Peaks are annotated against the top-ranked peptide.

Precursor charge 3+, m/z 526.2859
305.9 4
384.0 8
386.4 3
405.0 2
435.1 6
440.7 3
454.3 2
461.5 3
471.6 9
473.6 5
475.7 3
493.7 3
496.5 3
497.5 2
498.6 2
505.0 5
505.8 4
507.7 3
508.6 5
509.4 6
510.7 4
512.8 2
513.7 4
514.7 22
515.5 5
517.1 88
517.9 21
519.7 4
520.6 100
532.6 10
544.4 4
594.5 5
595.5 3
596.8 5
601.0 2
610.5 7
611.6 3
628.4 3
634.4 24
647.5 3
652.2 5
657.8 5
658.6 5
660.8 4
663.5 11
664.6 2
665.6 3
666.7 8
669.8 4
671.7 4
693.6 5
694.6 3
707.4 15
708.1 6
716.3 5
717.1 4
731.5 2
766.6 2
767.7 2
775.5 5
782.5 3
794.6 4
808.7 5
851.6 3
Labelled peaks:
y4+	473.6
y5+	610.5
y7+	766.6
y7++	384.0
y10++	532.6
b3+	386.4
b4+	514.7
b13-H2O++	707.4
p-H2O+++	520.6
b4+ isotope	515.5
Top hit: QEQKPAEGVHINVK
Estimated confidence: 0.99
Mass error: -0.7 ppm
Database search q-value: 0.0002
Source protein: Small ubiquitin-related modifier (SELMODRAFT_171605, D8RHW1)
Protein positions: 15-28
Neutral mass: 1575.836 Da
Residues whose order the peaks leave open: Q1-Q3, P5-E7, G8-V9, I11-K14

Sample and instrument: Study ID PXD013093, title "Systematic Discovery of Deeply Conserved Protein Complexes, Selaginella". The analysed material came from Selaginella moellendorffii. Proteins were digested with trypsin. Measurements were performed with Orbitrap Fusion Lumos as the instrument. Fragment masses are of low resolution, good to about 0.5 m/z.